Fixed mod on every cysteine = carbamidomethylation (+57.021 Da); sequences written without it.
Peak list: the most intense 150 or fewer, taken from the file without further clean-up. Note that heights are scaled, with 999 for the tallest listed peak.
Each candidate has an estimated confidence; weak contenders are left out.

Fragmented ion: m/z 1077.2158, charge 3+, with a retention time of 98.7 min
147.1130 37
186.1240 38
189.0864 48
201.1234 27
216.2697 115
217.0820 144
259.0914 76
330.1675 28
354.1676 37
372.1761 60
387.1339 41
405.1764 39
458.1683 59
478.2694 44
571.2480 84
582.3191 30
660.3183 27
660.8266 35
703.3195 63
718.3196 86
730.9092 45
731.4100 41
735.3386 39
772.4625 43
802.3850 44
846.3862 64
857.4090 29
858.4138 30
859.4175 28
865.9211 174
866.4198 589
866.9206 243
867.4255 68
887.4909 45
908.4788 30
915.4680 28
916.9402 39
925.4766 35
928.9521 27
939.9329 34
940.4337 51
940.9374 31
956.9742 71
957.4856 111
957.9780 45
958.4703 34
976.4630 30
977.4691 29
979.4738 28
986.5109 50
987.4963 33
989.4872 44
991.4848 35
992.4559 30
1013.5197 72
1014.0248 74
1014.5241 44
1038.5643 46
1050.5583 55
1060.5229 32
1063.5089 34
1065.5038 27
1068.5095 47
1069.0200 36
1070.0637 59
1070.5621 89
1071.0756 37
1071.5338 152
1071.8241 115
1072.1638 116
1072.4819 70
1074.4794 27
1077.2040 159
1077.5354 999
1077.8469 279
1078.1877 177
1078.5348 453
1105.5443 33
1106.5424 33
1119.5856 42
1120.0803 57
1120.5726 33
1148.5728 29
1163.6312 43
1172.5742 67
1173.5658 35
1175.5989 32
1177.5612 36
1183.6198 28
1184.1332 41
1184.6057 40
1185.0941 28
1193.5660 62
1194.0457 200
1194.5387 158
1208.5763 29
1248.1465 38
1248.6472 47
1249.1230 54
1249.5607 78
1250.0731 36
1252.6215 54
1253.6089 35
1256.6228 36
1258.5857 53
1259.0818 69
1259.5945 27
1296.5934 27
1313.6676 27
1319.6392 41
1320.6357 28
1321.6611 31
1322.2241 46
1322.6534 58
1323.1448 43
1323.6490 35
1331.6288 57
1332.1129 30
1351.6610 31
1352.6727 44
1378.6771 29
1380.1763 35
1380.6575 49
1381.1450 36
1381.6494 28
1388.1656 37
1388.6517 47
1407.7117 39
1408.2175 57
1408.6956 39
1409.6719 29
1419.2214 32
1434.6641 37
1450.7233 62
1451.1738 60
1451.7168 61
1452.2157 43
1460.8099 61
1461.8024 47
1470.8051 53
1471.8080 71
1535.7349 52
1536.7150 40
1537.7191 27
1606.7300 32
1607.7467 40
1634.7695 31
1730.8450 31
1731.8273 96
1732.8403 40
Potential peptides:
1. SELSGNFEQVILGM(ox)M(ox)TPTVLYDVQELRK	good, 90%
Modified residues: oxidation on M14 and oxidation on M15
Formula: C141H229N35O47S2
Mass error: +6.5 ppm
Bonds covered: 16 of 27
Protein: Annexin A4 (ANXA4, P13214)
Residues: 70-97
Neutral mass: 3228.626 Da
Ions assigned: 147.1130 [y1], 772.4625 [y6], 887.4909 [y7], 1050.5583 [y8], 1163.6312 [y9], 582.3191 [y9++], 1460.8099 [y12], 730.9092 [y12++], 956.9742 [y16++], 1013.5197 [y17++], 1070.0637 [y18++], 1119.5856 [y19++], 1183.6198 [y20++], 1248.1465 [y21++], 1321.6611 [y22++], 1378.6771 [y23++], 1450.7233 [y25++], 217.0820 [b2], 330.1675 [b3], 735.3386 [b7], 1074.4794 [b10-NH3], 189.0864 [a2], 1071.5338 [precursor-NH3+++], 1077.2040 [precursor+++], 405.1764 [FEQ internal], 731.4100 [y12++ iso1], 1014.0248 [y17++ iso1], 1014.5241 [y17++ iso2], 1070.5621 [y18++ iso1], 1120.0803 [y19++ iso1], 1120.5726 [y19++ iso2], 1248.6472 [y21++ iso1], 1461.8024 [y12 iso1]

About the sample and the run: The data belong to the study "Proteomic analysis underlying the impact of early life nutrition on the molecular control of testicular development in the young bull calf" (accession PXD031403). Sample from Bos taurus. The sample: material: testes parenchyma. Protein digestion was performed with trypsin. Acquisition: HCD on Q Exactive.